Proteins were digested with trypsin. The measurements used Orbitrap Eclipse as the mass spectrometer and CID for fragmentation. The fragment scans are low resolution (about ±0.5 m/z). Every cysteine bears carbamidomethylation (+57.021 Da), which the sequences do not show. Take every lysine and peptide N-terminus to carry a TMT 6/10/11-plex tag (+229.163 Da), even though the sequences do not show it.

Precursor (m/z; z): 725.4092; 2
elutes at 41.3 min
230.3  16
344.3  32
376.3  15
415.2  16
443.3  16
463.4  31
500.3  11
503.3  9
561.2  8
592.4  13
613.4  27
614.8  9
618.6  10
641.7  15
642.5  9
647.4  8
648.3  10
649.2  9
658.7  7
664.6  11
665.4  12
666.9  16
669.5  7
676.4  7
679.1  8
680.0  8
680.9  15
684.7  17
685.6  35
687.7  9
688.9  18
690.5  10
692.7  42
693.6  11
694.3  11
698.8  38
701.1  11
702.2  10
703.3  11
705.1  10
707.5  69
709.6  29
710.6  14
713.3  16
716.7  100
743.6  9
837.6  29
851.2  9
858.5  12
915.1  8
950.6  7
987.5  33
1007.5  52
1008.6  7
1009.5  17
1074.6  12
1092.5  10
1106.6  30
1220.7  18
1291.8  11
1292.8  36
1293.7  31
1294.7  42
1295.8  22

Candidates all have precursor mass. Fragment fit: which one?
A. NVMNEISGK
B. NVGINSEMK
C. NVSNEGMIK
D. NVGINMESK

The answer is NVGINMESK, option D.

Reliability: secure
Peak assignments: b_1 344.3, y_1 376.3, a_2 415.2, b_2 443.3, y_2 463.4, b_3 500.3, y_3 592.4, b_4 613.4, p-H2O 2+ 716.7, y_5 837.6, b_6 858.5, y_6 950.6, b_7 987.5, y_7 1007.5, y_7 isotope 1008.6, b_8 1074.6, y_8 1106.6